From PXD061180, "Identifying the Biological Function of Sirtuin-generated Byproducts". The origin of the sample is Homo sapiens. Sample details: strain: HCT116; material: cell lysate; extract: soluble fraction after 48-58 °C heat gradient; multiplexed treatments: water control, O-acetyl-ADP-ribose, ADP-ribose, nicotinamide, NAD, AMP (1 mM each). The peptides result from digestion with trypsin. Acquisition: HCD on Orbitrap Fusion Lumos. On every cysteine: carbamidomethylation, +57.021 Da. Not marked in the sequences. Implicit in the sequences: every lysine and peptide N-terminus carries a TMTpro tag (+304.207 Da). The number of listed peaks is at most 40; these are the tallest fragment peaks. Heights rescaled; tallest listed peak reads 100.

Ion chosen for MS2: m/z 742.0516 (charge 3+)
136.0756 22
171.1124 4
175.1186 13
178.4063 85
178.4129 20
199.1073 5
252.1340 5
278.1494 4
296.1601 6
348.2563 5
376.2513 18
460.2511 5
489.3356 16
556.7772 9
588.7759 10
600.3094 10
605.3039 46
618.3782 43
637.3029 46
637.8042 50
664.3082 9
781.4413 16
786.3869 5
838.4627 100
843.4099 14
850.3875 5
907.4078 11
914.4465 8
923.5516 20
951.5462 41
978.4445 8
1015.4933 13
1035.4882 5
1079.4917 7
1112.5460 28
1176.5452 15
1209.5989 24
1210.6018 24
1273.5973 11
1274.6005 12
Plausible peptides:
  ALEYGLPPTAGWGM(ox)GIDR 0.98
Error: +0.5 ppm; From protein: Lysine--tRNA ligase (KARS1, Q15046); Taxon: Homo sapiens; Measured neutral mass: 2223.133 Da
Peak identities: 175.1186 y1; 460.2511 y4; 664.3082 y6; 850.3875 y7; 907.4078 y8; 978.4445 y9; 1079.4917 y10; 1176.5452 y11; 588.7759 y11²⁺; 1273.5973 y12; 637.3029 y12²⁺; 376.2513 b1; 489.3356 b2; 618.3782 b3; 781.4413 b4; 838.4627 b5; 951.5462 b6; 600.3094 y6-CH4SO; 786.3869 y7-CH4SO; 843.4099 y8-CH4SO; 914.4465 y9-CH4SO; 1015.4933 y10-CH4SO; 1112.5460 y11-CH4SO; 556.7772 y11-CH4SO²⁺; 1209.5989 y12-CH4SO; 605.3039 y12-CH4SO²⁺; 348.2563 a1; 923.5516 a6; 171.1124 GL internal; 199.1073 PT internal; 278.1494 PPT-H2O internal; 296.1601 PPT internal; 136.0756 immonium Y; 637.8042 y12²⁺+i; 1210.6018 y12-CH4SO+i; 1274.6005 y12+i